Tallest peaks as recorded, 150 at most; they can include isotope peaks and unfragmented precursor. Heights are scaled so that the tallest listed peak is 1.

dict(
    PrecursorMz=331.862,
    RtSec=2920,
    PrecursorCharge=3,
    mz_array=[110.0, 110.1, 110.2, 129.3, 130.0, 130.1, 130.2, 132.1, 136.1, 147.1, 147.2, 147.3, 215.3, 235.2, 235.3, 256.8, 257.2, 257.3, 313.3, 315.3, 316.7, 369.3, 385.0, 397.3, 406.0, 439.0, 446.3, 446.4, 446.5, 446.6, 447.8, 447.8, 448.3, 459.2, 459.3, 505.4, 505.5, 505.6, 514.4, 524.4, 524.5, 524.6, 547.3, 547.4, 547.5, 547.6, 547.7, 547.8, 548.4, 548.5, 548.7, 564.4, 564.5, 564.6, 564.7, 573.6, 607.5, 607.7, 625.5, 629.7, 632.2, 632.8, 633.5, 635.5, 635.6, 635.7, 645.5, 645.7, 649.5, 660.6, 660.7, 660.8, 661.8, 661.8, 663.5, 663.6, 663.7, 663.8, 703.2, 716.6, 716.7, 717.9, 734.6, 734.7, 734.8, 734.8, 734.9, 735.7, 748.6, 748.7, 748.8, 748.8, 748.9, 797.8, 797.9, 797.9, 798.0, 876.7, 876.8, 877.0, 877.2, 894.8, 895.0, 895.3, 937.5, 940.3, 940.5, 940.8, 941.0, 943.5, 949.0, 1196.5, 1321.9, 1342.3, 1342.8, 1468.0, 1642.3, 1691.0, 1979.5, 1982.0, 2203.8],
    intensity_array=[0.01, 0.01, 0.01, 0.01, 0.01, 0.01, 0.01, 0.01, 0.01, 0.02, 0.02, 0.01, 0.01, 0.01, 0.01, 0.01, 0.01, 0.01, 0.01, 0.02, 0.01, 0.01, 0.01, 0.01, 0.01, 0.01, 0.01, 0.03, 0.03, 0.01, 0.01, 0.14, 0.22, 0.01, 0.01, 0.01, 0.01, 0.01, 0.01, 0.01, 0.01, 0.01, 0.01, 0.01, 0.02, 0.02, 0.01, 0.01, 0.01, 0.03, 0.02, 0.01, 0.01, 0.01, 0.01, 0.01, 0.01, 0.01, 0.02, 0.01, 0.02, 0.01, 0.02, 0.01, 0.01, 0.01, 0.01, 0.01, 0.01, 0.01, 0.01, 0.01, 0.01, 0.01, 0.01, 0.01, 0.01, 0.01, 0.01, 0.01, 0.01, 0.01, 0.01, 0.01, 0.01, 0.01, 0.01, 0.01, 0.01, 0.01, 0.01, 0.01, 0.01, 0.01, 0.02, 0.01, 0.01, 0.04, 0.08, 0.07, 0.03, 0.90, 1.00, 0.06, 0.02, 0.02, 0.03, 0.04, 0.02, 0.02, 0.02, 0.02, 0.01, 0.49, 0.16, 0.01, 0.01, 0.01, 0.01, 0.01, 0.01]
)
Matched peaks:
446.5 → y4
547.6 → y5
894.8 → y8
447.8 → y8 2+
548.5 → b5
876.8 → y8-H2O
Peptide: VPHITDAIK [99%]
Calculated monoisotopic mass: 992.5655 Da; Cleavages seen: 3 of 8; Source protein: CTP synthase (pyrG, Q6MUA3); Protein positions: 115-123; Order not fixed by the main ion series: P2-I4, D6-K9

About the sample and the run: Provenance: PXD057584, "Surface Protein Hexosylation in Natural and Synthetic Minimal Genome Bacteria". Species in the dataset: Mycoplasmoides genitalium G37 and Mycoplasma mycoides subsp. capri str. GM12. Experimental condition: strain: JCVI-Syn3A; material: membrane-enriched cell fraction; genotype: synthetic minimal genome; medium: SP4 medium with 3 mg/mL maltose; time: stationary phase; extract: trypsin/Lys-C digest, C18 cleanup. Digest: trypsin. The instrument was LTQ Orbitrap Velos Pro. Fragments were measured at unit resolution, so match them within 0.5 m/z.